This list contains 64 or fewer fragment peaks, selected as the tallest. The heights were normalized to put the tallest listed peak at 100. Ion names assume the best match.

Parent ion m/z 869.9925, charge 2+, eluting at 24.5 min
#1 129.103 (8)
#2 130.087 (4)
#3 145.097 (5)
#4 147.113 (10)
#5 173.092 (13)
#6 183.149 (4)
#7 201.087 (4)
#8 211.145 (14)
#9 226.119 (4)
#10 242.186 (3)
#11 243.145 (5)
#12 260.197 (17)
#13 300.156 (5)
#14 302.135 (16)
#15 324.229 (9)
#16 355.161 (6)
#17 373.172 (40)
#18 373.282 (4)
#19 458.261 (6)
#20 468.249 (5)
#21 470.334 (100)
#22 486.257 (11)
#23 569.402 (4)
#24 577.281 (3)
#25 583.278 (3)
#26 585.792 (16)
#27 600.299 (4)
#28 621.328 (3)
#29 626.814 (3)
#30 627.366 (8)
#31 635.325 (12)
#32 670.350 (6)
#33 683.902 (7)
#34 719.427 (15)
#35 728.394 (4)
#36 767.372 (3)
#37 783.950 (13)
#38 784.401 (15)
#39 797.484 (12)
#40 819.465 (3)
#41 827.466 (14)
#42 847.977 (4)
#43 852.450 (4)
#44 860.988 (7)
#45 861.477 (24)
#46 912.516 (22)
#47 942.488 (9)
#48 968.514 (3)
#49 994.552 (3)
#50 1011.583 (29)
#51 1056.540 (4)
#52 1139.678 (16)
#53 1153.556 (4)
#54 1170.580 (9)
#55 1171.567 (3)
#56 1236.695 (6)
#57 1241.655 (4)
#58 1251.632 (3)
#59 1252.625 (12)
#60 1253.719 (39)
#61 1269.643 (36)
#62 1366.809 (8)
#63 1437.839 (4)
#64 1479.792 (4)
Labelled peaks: y1 147.11 | y2 260.20 | y3 373.28 | y4 470.33 | y5 569.40 | y7 797.48 | y8 912.52 | y9 1011.58 | y10 1139.68 | y11 1253.72 | y11(2+) 627.37 | y12 1366.81 | y12(2+) 683.90 | y13 1437.84 | y13(2+) 719.43 | y14(2+) 783.95 | y15(2+) 819.47 | b2 173.09 | b3 302.14 | b4 373.17 | b5 486.26 | b6 600.30 | b7 728.39 | b8 827.47 | b9 942.49 | b10 1056.54 | b11 1170.58 | b11(2+) 585.79 | b12 1269.64 | b12(2+) 635.33 | b14 1479.79 | y1-H2O 129.10 | y1-NH3 130.09 | y2-H2O 242.19 | y9-NH3 994.55 | y11-NH3 1236.70 | b4-H2O 355.16 | b5-H2O 468.25 | b6-NH3 583.28 | b11-NH3 1153.56 | b11-NH3(2+) 577.28 | b12-H2O 1251.63 | b12-NH3 1252.63 | b12-NH3(2+) 626.81 | a2 145.10 | a5 458.26 | a12 1241.66 | parent-H2O(2+) 860.99 | parent-NH3(2+) 861.48 | int. PL-CO 183.15 | int. AE 201.09 | int. PL 211.15 | int. NK 243.15 | int. PLI 324.23
Candidate: TAEAINKVDNNVPLIK
Conf.: secure, 99%
Mods: none
Elemental formula: C76H131N21O25
Matched intensity: 93%
Backbone bonds with an ion: 15 of 15
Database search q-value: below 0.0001
Protein: Beta-lactamase (Celly_2795, F0RB35)
Order not shown by the fragments: none

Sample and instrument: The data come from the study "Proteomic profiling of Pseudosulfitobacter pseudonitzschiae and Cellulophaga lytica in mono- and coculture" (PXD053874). Species in the dataset: Cellulophaga lytica and Pseudosulfitobacter pseudonitzschiae. Sample conditions: material: cells from agar colonies; medium: RMAR agar (1.2% agar). Proteolysis was carried out with trypsin. Instrument: Orbitrap Exploris 480, HCD.